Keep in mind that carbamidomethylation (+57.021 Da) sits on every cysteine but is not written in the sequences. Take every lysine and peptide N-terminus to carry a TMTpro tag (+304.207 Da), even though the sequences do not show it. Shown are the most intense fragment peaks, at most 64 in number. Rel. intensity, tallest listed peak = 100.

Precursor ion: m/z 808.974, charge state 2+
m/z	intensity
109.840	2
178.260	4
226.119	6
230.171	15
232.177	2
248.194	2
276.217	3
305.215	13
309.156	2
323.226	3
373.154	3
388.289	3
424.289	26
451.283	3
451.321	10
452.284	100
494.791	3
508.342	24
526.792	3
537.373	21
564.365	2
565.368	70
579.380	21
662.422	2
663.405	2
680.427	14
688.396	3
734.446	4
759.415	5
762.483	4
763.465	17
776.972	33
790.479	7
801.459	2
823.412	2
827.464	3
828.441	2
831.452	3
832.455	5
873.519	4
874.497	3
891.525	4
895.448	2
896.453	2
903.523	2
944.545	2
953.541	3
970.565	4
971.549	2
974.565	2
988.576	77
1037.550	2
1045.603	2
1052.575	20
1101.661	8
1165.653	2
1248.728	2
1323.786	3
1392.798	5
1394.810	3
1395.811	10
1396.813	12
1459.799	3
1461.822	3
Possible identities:
* FIPQM(ox)TAGK - 99%
Elemental formula: C61[13C]14H123N13[15N]4O19S; Bonds covered: 8 of 8; Protein match: Long-chain specific acyl-CoA dehydrogenase, mitochondrial (Acadl, P51174); Taxon: Mus musculus; Observed mass: 1615.933 Da
Peaks accounted for: {"internal PQ": 226.119, "cleaved tag": 305.215, "internal PQM(ox)": 373.154, "a1": 424.289, "y1": 451.321, "b1": 452.284, "y7-CH4SO(2+)": 494.791, "y2": 508.342, "y7(2+)": 526.792, "a2": 537.373, "b2": 565.368, "y3": 579.380, "b3": 662.422, "y4-NH3": 663.405, "y4": 680.427, "a4": 762.483, "y5-CH4SO": 763.465, "precursor-CH4SO(2+)": 776.972, "b4": 790.479, "y5": 827.464, "b5-CH4SO": 873.519, "y6-CH4SO": 891.525, "b6-CH4SO": 974.565, "y7-CH4SO": 988.576, "b7-CH4SO": 1045.603, "y7": 1052.575, "y8-CH4SO": 1101.661, "y8": 1165.653}

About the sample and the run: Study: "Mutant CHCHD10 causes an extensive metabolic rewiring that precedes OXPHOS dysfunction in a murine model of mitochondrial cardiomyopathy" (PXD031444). Organism(s): Mus musculus. The proteins were cleaved with trypsin. Acquired on Orbitrap Fusion Lumos with HCD.